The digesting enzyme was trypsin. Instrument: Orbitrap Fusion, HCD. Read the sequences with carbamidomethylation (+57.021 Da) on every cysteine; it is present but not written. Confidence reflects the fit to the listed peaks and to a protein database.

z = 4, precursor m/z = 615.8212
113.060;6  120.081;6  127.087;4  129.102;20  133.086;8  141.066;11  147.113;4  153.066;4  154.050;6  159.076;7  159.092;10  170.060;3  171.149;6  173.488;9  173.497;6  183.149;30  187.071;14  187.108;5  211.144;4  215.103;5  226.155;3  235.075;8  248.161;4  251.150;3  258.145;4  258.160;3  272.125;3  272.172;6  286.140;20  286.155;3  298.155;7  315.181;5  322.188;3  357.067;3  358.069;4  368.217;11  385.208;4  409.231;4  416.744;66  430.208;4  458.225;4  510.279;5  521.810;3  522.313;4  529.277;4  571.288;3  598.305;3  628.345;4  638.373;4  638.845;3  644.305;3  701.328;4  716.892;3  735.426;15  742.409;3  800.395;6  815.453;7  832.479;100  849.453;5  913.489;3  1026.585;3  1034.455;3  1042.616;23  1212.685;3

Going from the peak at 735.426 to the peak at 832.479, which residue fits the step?
Observed 97.053, residue mass 97.053, matched to proline (P).

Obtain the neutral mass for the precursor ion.
The value is 2459.256 Da, the product of (m/z − 1.00728) and 4.

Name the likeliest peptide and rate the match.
{"ADVVWKDVDGVSM[+15.9949]PIPPKTHPR": 0.90}

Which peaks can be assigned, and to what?
a2 = 159.076; imm. W = 159.092; int PI-28 = 183.149; b2 = 187.071; int VS = 187.108; int PI = 211.144; int DV = 215.103; int PK = 226.155; int SM[+15.9949] = 235.075; a3 = 258.145; int VW-28 = 258.160; int VDG = 272.125; y2 = 272.172; b3 = 286.140; int VW = 286.155; int WK = 315.181; y6^2 = 368.217; b4 = 385.208; y3 = 409.231; y7^2 = 416.744; int WKD = 430.208; int KDVD = 458.225; y4 = 510.279; y9^2 = 521.810; y9^2 iso1 = 522.313; int VWKD = 529.277; b5 = 571.288; y5 = 638.373; y11^2 = 638.845; b13-17^2 = 701.328; y13^2 = 716.892; y6 = 735.426; y7-17 = 815.453; y7 = 832.479; y9 = 1042.616; y11-64 = 1212.685

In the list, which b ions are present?
b2, b3, b4 and b5.